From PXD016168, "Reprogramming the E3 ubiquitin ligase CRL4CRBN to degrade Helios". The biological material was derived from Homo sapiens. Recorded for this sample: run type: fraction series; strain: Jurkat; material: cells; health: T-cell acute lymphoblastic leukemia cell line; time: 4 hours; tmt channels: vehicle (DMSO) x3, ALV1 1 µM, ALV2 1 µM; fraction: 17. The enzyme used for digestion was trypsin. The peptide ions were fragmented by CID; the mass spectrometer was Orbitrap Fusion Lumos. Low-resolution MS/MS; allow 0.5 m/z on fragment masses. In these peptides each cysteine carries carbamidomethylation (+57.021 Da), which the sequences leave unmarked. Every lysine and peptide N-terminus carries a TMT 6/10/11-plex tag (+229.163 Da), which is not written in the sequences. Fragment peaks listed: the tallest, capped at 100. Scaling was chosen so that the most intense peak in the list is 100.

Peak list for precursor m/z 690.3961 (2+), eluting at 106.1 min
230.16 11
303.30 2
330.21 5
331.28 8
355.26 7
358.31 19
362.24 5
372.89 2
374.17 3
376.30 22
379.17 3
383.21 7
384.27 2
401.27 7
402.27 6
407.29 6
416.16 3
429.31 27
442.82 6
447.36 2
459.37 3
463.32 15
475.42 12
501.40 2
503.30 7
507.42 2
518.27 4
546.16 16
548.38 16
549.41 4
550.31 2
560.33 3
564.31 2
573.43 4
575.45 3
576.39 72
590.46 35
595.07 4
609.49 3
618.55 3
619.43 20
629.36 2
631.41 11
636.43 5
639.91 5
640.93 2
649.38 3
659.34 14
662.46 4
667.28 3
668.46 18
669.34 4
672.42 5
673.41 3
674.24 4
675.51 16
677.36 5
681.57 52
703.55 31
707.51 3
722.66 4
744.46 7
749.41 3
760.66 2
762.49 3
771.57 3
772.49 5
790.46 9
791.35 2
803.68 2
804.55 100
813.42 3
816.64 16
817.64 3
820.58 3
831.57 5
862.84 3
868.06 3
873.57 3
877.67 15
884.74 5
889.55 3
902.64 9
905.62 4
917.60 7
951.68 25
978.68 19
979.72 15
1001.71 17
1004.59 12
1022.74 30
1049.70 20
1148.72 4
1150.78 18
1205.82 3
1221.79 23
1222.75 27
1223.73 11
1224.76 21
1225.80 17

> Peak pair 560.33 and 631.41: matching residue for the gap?
The step is 71.08; alanine (A) has residue mass 71.04 and matches it.

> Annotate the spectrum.
m/z 379.17: y3 +FGR
m/z 636.43: y6 +SAV
m/z 820.58: y8 +AI
m/z 877.67: y9 +G
m/z 978.68: y10 +T
m/z 1049.70: y11 +A
m/z 331.28: b1 +T
m/z 503.30: b3 +AT
m/z 560.33: b4 +G
m/z 631.41: b5 +A
m/z 744.46: b6 +I
m/z 831.57: b7 +S
m/z 902.64: b8 +A
m/z 1001.71: b9 +V
m/z 1148.72: b10 +F
m/z 1205.82: b11 +G
m/z 362.24: y3-17
m/z 619.43: y6-17
m/z 884.74: b8-18
m/z 303.30: a1
m/z 475.42: a3
m/z 681.57: parent-18^2

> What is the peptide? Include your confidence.
TATGAISAVFGR - 99%

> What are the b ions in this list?
b1, b3, b4, b5, b6, b7, b8, b9, b10 and b11.

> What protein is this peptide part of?
Transformation/transcription domain-associated protein (TRRAP, Q9Y4A5), residues 2063 to 2074.